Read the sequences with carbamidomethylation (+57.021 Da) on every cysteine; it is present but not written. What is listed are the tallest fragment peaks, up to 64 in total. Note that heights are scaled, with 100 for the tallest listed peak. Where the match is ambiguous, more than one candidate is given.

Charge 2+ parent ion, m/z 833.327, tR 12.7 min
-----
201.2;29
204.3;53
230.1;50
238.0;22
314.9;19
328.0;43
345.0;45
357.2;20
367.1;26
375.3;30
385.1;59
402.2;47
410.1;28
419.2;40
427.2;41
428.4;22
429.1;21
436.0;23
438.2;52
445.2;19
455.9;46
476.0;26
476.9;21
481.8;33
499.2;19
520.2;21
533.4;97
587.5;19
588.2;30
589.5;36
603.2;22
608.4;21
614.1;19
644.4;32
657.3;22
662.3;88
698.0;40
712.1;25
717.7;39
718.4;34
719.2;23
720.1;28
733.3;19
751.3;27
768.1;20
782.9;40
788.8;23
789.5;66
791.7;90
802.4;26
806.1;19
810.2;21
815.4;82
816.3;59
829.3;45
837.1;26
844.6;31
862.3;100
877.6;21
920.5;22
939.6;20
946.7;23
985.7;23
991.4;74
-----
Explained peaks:
mz,ion
862.3,y9
533.4,y6
662.3,y7
991.4,y10
385.1,b4-NH3
204.3,y2
230.1,b2
402.2,b4
345.0,b3
419.2,y4
657.3,b7-H2O
445.2,a5
Proposed sequence: DNDGASDEAEEGGSQGK (secure, 99%)
Modifications: none; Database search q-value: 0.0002; Protein match: Protein phosphatase 1B (Ppm1b, Q99NF7); Protein positions: 375-391; Precursor neutral mass: 1664.639 Da

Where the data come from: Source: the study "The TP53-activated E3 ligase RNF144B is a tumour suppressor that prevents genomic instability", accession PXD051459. Material from Mus musculus was analysed. Sample details: material: oncogene-expressing (E1A, HRas G12V) mouse embryonic fibroblasts; genotype: Rnf144b knockdown (shRNA); medium: DMEM with 10% FBS. Proteins were proteolysed with trypsin. Spectra from Orbitrap Eclipse, fragmentation method HCD. The fragment scans are low resolution (about ±0.5 m/z).